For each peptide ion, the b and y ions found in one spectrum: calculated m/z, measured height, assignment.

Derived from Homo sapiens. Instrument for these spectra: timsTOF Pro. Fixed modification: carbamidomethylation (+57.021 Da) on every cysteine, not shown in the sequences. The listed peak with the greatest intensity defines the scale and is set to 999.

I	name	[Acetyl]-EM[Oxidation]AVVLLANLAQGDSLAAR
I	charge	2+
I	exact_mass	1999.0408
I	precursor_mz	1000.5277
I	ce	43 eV
# MZ,Abund,Annotation
246.156,539,y2
317.193,193,y3
319.096,318,b2
390.133,818,b3
430.277,216,y4
489.201,738,b4
517.309,340,y5
588.270,999,b5
632.336,545,y6
689.358,465,y7
701.354,710,b6
814.438,358,b7
817.416,420,y8
885.475,131,b8
888.453,193,y9
999.518,375,b9
1001.537,290,y10
1112.602,335,b10
1115.580,522,y11
1186.617,613,y12
1299.702,386,y13
1311.698,193,b12
1412.786,318,y14

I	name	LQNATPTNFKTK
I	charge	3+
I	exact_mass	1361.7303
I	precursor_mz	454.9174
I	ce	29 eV
# MZ,Abund,Annotation
418.237,759,y7++
427.230,999,b4
468.761,826,y8++
561.301,586,y10++
625.330,986,b6
637.367,493,y5
726.378,652,b7
738.414,906,y6
835.467,693,y7
936.515,746,y8

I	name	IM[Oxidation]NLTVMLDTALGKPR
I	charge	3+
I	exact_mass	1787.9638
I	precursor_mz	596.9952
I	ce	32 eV
# MZ,Abund,Annotation
261.127,883,b2
375.170,116,b3
429.246,651,y8++
457.288,465,y4
551.308,604,y10++
570.372,999,y5
589.301,616,b5
641.409,779,y6
651.366,813,y12++
688.370,534,b6
742.457,651,y7
764.929,837,y14++
819.410,383,b7
857.484,116,y8
932.494,314,b8
970.568,302,y9
1101.609,349,y10
1200.677,116,y11

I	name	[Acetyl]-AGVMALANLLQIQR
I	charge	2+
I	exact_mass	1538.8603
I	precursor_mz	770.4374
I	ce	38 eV
# MZ,Abund,Annotation
303.178,579,y2
416.262,496,y3
544.320,633,y4
657.404,701,y5
770.387,397,b8
770.488,290,y6
884.531,397,y7
955.568,999,y8
1068.652,214,y9
1124.613,175,b11
1139.690,686,y10

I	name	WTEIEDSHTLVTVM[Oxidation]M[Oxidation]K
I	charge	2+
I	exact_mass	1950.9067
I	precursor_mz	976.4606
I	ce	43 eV
# MZ,Abund,Annotation
417.177,616,b3
441.184,602,y3
540.252,999,y4
641.300,698,y5
954.500,329,y8
1422.660,301,y12

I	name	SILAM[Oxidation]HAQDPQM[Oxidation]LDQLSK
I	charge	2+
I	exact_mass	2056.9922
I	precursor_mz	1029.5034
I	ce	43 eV
# MZ,Abund,Annotation
347.229,670,y3
385.245,708,b4
475.287,619,y4
532.280,721,b5
590.314,999,y5
703.398,152,y6
740.376,809,b7
850.434,126,y7
868.435,645,b8
983.461,392,b9
1075.545,126,y9
1190.572,607,y10

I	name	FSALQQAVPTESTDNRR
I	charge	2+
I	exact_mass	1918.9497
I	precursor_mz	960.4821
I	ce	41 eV
# MZ,Abund,Annotation
445.263,999,y3
560.290,829,y4
675.346,999,b6
746.383,698,b7
748.370,584,y6
845.452,698,b8
1043.552,245,b10
1075.513,226,y9
1245.618,603,y11

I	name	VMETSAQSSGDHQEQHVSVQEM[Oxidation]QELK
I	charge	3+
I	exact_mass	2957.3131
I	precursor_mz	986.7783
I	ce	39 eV
# MZ,Abund,Annotation
548.238,159,b5
619.276,522,b6
664.333,999,y5
672.335,659,y11++
747.334,465,b7
834.366,272,b8
864.915,795,y14++
921.435,114,y7
926.400,738,b17++
933.444,261,y15++
969.916,863,b18++
1019.450,715,b19++
1019.468,465,y17++
1062.984,636,y18++
1106.500,885,y19++
1107.535,114,y9
1170.530,556,y20++
1206.048,409,y21++
1300.088,114,y23++
1364.609,601,y24++

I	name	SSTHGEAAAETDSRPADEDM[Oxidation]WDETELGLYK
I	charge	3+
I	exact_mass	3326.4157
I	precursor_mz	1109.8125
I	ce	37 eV
# MZ,Abund,Annotation
413.178,999,b4
480.282,557,y4
599.242,624,b6
741.316,346,b8
952.499,106,y8
1085.984,643,y18++
1143.497,413,y19++
1157.471,538,b12
1194.021,500,y20++
1458.130,279,y26++

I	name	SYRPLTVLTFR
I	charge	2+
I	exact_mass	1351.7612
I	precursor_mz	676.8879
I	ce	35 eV
# MZ,Abund,Annotation
251.103,594,b2
322.187,405,y2
407.204,999,b3
617.341,537,b5
635.388,603,y5
718.388,320,b6
736.435,368,y6
817.457,500,b7
849.519,207,y7
930.541,339,b8
946.572,999,y8
1031.588,481,b9
1178.657,452,b10